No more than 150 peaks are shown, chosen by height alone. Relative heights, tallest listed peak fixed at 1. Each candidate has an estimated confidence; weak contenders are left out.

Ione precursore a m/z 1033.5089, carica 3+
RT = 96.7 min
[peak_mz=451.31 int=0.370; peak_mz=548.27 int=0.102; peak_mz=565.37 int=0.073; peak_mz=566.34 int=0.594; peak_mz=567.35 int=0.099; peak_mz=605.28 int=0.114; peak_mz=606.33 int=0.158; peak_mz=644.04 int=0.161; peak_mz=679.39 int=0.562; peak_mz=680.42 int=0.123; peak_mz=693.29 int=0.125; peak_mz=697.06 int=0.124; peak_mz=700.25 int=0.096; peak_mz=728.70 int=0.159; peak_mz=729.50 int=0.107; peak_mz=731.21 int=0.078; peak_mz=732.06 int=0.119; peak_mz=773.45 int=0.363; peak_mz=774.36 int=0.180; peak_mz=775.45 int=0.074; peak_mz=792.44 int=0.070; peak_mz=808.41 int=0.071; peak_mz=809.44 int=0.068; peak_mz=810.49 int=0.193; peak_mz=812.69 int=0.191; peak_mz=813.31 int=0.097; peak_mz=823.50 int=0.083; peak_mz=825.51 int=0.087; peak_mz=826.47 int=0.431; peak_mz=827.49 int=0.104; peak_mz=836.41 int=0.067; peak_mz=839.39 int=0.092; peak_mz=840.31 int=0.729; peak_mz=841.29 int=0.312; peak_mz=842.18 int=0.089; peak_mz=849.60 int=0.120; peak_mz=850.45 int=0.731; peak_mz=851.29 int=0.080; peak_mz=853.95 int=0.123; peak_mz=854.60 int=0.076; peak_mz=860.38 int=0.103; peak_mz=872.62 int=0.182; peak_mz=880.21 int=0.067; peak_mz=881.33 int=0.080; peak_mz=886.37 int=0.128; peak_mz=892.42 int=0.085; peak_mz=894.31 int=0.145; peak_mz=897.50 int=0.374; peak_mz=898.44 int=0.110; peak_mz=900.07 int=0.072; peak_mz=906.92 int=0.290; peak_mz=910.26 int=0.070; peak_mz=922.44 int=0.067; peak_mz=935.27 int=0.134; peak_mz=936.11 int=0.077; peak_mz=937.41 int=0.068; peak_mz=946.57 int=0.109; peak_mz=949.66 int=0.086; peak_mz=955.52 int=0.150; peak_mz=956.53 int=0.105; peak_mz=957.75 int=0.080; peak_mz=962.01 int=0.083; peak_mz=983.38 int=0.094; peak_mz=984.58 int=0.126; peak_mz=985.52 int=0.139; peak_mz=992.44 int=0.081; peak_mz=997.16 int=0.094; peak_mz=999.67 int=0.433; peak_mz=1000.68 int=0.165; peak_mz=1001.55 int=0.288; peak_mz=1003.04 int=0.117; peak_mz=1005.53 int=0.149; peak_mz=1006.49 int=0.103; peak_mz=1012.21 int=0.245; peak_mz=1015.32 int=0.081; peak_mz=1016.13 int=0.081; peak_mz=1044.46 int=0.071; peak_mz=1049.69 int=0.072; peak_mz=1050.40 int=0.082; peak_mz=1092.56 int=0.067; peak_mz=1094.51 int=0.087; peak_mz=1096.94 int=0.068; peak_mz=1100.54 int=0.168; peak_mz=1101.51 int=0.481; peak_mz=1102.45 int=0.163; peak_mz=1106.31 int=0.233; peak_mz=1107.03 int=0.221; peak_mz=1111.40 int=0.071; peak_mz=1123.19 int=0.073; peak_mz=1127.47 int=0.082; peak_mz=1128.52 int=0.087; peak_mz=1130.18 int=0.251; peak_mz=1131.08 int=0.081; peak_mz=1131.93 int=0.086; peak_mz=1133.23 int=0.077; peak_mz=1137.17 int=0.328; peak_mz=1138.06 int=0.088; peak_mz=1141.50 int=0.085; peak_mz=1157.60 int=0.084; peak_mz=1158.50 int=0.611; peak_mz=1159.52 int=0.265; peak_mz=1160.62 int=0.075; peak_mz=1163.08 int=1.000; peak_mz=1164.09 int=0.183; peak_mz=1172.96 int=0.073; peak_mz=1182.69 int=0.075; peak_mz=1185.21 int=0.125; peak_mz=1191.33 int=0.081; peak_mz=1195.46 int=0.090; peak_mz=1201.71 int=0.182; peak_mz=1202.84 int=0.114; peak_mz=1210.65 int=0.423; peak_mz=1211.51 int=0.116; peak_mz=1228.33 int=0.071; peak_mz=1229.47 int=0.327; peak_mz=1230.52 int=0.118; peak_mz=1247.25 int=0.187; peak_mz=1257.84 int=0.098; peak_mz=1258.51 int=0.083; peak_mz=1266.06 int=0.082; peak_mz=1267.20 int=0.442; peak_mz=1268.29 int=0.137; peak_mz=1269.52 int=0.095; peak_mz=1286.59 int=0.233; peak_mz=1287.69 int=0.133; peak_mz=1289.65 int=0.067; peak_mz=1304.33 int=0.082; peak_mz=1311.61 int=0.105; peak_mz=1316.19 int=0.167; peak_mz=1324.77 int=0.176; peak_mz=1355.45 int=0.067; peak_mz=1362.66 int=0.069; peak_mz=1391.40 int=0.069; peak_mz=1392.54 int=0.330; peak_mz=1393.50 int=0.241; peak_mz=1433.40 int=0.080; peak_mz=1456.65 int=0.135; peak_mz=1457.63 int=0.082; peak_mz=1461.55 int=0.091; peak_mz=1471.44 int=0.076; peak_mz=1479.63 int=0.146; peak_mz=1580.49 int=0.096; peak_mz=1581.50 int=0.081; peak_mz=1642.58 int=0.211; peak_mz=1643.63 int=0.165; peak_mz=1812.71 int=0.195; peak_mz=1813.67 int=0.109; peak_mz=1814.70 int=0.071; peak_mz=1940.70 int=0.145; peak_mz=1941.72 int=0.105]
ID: (+304.21)-DWSFPYEYSYGLQGGM(+15.99)AFLDK(+304.21)
ID confidence: almost certain, 99%
Modifications: a TMTpro tag on the N-terminus, oxidation on M16 and a TMTpro tag on K21
Calculated mass: 3097.5029 Da
Matched intensity: 50%
Bond coverage: 19 of 20
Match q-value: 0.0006
Protein match: Atlastin-3 (ATL3, Q6DD88)
Position in protein: 214-234
Precursor neutral mass: 3097.505 Da
Order taken from the database: D1-W2
Peak identities: 451.31 is y1, 548.27 is y2-H2O, 566.34 is y2, 567.35 is y2 iso1, 606.33 is b2, 679.39 is y3, 680.42 is y3 iso1, 693.29 is b3, 700.25 is y10^2+, 808.41 is y4-H2O, 810.49 is y12^2+, 826.47 is y4, 827.49 is y4 iso1, 840.31 is b4, 841.29 is b4 iso1, 850.45 is b11^2+, 853.95 is y13^2+, 897.50 is y5, 898.44 is y5 iso1, 906.92 is b12^2+, 937.41 is b5, 962.01 is b13-H2O^2+, 999.67 is b14^2+, 1044.46 is y6, 1092.56 is b16-H2O^2+, 1100.54 is b6, 1101.51 is y7, 1102.45 is y7 iso1, 1130.18 is y17^2+, 1137.17 is b17^2+, 1141.50 is y8-NH3, 1158.50 is y8, 1159.52 is y8 iso1, 1210.65 is b18^2+, 1229.47 is b7, 1230.52 is b7 iso1, 1247.25 is y19^2+, 1267.20 is b19^2+, 1286.59 is y9, 1287.69 is y9 iso1, 1324.77 is b20^2+, 1392.54 is b8, 1393.50 is b8 iso1, 1456.65 is y11, 1457.63 is y11 iso1, 1479.63 is b9, 1812.71 is b12, 1813.67 is b12 iso1

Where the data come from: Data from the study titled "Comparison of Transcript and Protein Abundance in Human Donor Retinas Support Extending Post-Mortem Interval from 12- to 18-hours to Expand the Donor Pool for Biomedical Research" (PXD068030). Species of origin: Homo sapiens. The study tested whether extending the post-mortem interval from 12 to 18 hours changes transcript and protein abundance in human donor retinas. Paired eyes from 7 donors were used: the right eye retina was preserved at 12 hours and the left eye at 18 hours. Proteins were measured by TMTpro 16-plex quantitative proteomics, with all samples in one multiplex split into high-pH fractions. The digestion used trypsin. Fragmentation by CID; spectra measured on Orbitrap Eclipse. Fragment masses are of low resolution, good to about 0.5 m/z.